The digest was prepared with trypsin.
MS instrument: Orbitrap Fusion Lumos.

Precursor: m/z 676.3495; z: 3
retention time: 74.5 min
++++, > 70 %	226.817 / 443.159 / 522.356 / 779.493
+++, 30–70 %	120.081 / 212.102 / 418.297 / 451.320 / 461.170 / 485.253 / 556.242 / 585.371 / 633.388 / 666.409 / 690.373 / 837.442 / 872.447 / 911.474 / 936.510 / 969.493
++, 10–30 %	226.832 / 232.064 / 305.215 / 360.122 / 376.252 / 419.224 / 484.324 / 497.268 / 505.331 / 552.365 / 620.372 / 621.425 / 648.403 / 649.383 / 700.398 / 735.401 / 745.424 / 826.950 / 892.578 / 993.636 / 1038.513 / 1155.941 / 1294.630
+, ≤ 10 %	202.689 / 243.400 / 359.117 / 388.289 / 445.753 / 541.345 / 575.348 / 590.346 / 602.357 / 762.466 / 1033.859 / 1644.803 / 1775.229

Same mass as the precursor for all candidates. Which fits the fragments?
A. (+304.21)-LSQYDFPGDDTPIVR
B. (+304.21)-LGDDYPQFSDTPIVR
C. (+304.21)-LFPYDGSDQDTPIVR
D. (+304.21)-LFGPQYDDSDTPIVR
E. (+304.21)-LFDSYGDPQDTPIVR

Candidate A: (+304.21)-LSQYDFPGDDTPIVR. Matched b and y ions per candidate: 10 for A, 5 for B, 4 for C, 4 for D and 4 for E.

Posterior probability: 0.99
Ion assignments:
| m/z | ion |
|---|---|
| 120.081 | imm F |
| 305.215 | whole tag |
| 418.297 | b1 |
| 484.324 | y4 |
| 485.253 | y9++ |
| 505.331 | b2 |
| 585.371 | y5 |
| 633.388 | b3 |
| 700.398 | y6 |
| 872.447 | y8 |
| 911.474 | b5 |
| 969.493 | y9 |